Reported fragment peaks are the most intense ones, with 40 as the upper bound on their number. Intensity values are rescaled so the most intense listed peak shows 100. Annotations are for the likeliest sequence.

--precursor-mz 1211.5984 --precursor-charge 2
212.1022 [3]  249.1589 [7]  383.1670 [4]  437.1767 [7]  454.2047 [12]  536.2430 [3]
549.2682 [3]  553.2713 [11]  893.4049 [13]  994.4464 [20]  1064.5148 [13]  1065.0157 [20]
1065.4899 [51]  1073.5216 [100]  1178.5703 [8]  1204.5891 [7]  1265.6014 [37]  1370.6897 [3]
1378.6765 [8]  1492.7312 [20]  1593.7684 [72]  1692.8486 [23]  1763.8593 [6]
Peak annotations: 212.1022 internal-PN, 249.1589 a2, 383.1670 internal-PNGN, 454.2047 internal-PNGNA, 549.2682 y4, 553.2713 internal-PNGNAV, 893.4049 y7, 994.4464 y8, 1064.5148 y20-18^2+, 1065.0157 y20-17^2+, 1065.4899 y9, 1073.5216 y20^2+, 1178.5703 y10, 1265.6014 y11, 1378.6765 y12, 1492.7312 y13, 1593.7684 y14, 1692.8486 y15, 1763.8593 y16
Proposed peptide: YLPNGNAVTNLSLATSEQWTDK
Estimated probability: 0.99
Mods: none | Intensity explained: 96% | Species: Pseudomonas putida | Neutral mass: 2421.182 Da

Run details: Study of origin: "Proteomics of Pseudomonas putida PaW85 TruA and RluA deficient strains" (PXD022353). The sample is from Pseudomonas putida KT2440. Protein digestion was performed with trypsin. Instrument | LTQ Orbitrap XL.